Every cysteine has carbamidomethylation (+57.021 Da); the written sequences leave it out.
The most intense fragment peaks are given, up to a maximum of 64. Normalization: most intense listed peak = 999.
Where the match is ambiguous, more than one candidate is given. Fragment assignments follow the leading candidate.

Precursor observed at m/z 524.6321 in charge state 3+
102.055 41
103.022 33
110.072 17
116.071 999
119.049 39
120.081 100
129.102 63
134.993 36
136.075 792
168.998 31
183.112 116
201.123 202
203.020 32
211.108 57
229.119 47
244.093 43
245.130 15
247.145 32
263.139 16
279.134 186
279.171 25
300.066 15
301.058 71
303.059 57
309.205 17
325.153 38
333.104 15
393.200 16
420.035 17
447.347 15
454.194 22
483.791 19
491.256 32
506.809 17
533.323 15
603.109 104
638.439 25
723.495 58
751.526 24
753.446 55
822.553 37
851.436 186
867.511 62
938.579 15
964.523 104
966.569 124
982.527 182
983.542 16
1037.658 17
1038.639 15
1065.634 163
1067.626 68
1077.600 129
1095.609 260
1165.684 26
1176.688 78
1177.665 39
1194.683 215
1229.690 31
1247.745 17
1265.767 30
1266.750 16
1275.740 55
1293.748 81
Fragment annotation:
a_1 102.055
y_1 116.071
Imm-Y 136.075
a_2 201.123
b_2-H2O 211.108
b_2 229.119
int(GGE) 244.093
int(VY) 263.139
y_2 279.134
b_4-H2O 325.153
b_5-H2O 454.194
y_9-NH3(2+) 506.809
b_9-H2O 851.436
b_10-H2O 964.523
b_10 982.527
a_11 1067.626
b_11-H2O 1077.600
b_11 1095.609
b_12-H2O 1176.688
b_12-NH3 1177.665
b_12 1194.683
b_13-H2O 1275.740
b_13 1293.748
Possible peptides:
1. EVGGEALGRLLVVYP - 90%
Calculated monoisotopic mass: 1570.8719 Da | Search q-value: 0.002 | Precursor neutral mass: 1570.874 Da | Stretches of unproven order: E1-V2, G3-L10

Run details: Taxon: Mus musculus. Peptidomics of mouse enteroendocrine cells (FACS-purified NeuroD1/YFP-positive cells), gastrointestinal tissue and primary intestinal culture supernatants to identify novel gut-derived peptides. Designs include regional comparison along the gut, basal versus forskolin/IBMX/glucose-stimulated secretion, and lean versus high fat diet-fed mice. Selected candidate peptides were then tested in vivo for effects on glucose tolerance. Note that the peptides were measured with no protease digestion. Which instrument? Q Exactive.